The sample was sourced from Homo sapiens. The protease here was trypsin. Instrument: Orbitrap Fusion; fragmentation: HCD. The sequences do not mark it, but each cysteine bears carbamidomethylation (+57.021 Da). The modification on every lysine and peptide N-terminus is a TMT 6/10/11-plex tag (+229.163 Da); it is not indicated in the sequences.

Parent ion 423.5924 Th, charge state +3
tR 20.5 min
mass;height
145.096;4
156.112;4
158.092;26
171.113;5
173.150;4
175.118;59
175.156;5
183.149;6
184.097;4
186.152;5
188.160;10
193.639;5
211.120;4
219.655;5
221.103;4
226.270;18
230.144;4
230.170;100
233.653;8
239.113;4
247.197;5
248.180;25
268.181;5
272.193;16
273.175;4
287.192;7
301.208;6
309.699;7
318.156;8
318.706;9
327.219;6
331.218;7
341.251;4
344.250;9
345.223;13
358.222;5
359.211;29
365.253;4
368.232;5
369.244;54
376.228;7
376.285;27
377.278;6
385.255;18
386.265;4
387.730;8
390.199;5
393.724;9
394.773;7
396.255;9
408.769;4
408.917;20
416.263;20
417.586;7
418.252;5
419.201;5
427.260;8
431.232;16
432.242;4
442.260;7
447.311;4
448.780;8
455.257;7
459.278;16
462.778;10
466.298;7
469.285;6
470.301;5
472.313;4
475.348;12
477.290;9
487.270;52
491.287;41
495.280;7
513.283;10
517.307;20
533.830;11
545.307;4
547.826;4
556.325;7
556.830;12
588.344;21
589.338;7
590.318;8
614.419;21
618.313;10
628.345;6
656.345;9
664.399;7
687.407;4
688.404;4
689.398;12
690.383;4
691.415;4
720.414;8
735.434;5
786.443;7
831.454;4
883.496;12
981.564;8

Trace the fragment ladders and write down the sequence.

A precursor at m/z 423.5924 with charge 3+ means a neutral mass of 1267.755 Da.

y series, reading in from the C-terminus, initial value water plus a proton (19.018):
y1 175.118: +156.100 = R
y3 345.223: +170.105 = possibly A + V, or G + L/I (order not shown)
y4 416.263: +71.040 = A
y5 517.307: +101.044 = T
y6 588.344: +71.037 = A
y7 689.398: +101.054 = T
y8 786.443: +97.045 = P
y9 883.496: +97.053 = P
The last y ion falls 385.27 short of MH+, which corresponds to R with the terminal +229.16

We read the b series from the N-terminus, starting from a proton (1.007):
b1 386.265: +385.258 = R with the terminal +229.16
b? 981.564: +595.299 = an unassigned stretch
MH+ minus water minus the last b ion: 269.19 = possibly L/I + R (order not shown)

Across the two ladders, b 981.564 to the complement of y 345.223: 57.02 = G
Across the two ladders, b 981.564 to the complement of y 175.118: 113.09 = L/I

The matching peptide is RPPTATAGLR; 1267.756 Da is its calculated mass. The masses do not tell L from I, so that choice is not read from the ladders.

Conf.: 0.99
Annotation:
mz,ion
175.12,y1
345.22,y3
416.26,y4
517.31,y5
588.34,y6
689.40,y7
786.44,y8
393.72,y8^2
883.50,y9
386.27,b1
193.64,b1^2
427.26,b6^2
462.78,b7^2
981.56,b8
491.29,b8^2
547.83,b9^2
158.09,y1-17
466.30,b2-17
233.65,b2-17^2
664.40,b4-17
735.43,b5-17
418.25,b6-18^2
417.59,p-18^3
230.17,intact tag